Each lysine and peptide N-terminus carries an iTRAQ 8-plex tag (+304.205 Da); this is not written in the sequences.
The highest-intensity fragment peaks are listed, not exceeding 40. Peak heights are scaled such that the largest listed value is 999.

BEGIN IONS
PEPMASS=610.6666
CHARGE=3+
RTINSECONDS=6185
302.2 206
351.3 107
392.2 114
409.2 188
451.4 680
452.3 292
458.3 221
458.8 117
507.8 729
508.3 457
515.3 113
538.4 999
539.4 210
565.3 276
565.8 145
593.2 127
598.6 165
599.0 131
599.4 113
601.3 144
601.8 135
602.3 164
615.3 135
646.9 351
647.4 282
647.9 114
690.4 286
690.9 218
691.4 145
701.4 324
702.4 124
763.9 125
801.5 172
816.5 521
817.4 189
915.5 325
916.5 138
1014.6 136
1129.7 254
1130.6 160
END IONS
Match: FYSVNVDYSK
Assignment confidence: very high
Elemental formula: C71[13C]14H128N18[15N]2O24; Theoretical neutral mass: 1828.9821 Da; Mass error: -2.2 ppm; Protein match: Cytochrome c oxidase subunit NDUFA4 (Ndufa4, Q62425); Organism: Mus musculus; Neutral mass: 1828.978 Da
Peak labels: 351.3 -> y3 2+ | 451.4 -> y1 | 458.3 -> y5 2+ or b5 2+ | 507.8 -> b6 2+ | 515.3 -> y6 2+ | 538.4 -> y2 | 539.4 -> y2 iso1 | 565.8 -> b7 2+ | 615.3 -> b2 | 646.9 -> b8 2+ | 701.4 -> y3 | 801.5 -> b4 | 816.5 -> y4 | 817.4 -> y4 iso1 | 915.5 -> y5 or b5 | 1014.6 -> b6 | 1129.7 -> b7 | 1130.6 -> b7 iso1

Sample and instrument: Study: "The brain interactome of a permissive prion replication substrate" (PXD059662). Source species: Mus musculus. Proteolysis: trypsin. The instrument in this experiment was Orbitrap Fusion; ions were fragmented by CID. Expect fragment mass errors of up to 0.5 m/z.